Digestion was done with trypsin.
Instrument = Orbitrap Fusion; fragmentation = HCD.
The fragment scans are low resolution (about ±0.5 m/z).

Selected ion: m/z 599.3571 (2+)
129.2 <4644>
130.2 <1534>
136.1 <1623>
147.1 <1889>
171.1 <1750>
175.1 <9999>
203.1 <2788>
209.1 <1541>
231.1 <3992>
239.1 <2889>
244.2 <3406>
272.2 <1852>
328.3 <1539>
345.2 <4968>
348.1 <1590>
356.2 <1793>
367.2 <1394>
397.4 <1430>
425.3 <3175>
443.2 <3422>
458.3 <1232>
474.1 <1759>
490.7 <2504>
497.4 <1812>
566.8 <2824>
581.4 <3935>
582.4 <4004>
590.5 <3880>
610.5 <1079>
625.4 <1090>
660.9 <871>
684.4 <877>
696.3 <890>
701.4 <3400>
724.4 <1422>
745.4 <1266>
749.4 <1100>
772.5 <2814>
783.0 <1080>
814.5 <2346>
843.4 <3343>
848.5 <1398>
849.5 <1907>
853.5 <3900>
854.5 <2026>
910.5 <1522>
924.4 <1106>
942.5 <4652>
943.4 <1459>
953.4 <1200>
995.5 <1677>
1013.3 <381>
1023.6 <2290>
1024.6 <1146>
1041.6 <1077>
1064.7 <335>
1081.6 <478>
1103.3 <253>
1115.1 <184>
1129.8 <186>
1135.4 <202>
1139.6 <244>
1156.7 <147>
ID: VRQIQVEGLR, secure
Mods: none; Calculated monoisotopic mass: 1196.6990 Da; Mass error: +0.6 ppm; Bonds covered: 8 of 9; Measured neutral mass: 1196.700 Da; Stretches of unproven order: V1-R2
Peak identities:
y1 175.1
y3 345.2
y6 701.4
y7 814.5
y8 942.5
b4 497.4
b5 625.4
b6 724.4
b7 853.5
b8 910.5
b9 1023.6
y3-17 328.3
y6-17 684.4
y9-17 1081.6
b2-17 239.1
b3-17 367.2
a3 356.2
p-18(2+) 590.5
b7 iso1 854.5
y8 iso1 943.4
b9 iso1 1024.6